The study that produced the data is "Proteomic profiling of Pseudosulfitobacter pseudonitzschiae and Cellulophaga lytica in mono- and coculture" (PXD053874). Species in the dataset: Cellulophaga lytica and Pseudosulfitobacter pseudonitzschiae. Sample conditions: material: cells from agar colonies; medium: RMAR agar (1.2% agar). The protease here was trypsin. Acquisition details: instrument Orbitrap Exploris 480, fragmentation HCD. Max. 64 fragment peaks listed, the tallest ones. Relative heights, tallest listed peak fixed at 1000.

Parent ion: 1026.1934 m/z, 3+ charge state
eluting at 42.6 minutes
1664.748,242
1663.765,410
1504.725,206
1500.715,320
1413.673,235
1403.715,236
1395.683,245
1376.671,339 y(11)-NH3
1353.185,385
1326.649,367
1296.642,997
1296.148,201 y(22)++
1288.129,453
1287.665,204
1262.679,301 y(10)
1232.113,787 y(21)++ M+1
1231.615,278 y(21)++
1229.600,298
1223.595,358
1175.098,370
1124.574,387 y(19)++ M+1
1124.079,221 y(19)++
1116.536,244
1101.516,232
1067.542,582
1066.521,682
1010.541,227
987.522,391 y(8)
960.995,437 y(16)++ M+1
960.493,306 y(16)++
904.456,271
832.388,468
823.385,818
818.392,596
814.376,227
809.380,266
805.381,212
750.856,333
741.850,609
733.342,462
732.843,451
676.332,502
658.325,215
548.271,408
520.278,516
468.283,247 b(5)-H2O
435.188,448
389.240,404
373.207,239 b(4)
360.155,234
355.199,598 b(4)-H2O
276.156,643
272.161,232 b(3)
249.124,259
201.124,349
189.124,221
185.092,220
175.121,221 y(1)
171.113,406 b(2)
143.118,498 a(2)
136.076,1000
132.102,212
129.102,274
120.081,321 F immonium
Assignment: AVTTLENTNNVIQGDIMFQGDLNKWVR
Confidence in the match: 90%
Close rivals: n/a
Formula: C134H214N38O43S; Calculated mass: 3075.5448 Da; Bond coverage: 10 of 26; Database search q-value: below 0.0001; Protein: Lipoprotein (Celly_1372, F0RHT5); Order not fixed by the main ion series: A1-V2, N7-T8, N9-V11, I12-M17, F18-Q19, G20-V26
Probable co-eluting peptide: FTEGIQFKDPYSSYISGL, charge 2, m/z 1026.51; its peaks: 132.102: y(1); 189.124: y(2); 249.124: b(2); 276.156: y(3); 389.240: y(4); 435.188: b(4); 548.271: b(5); 676.332: b(6); 1066.521: b(9); 1101.516: y(10); 1229.600: y(11); 1413.673: b(12); 1504.725: y(13); 1663.765: b(14)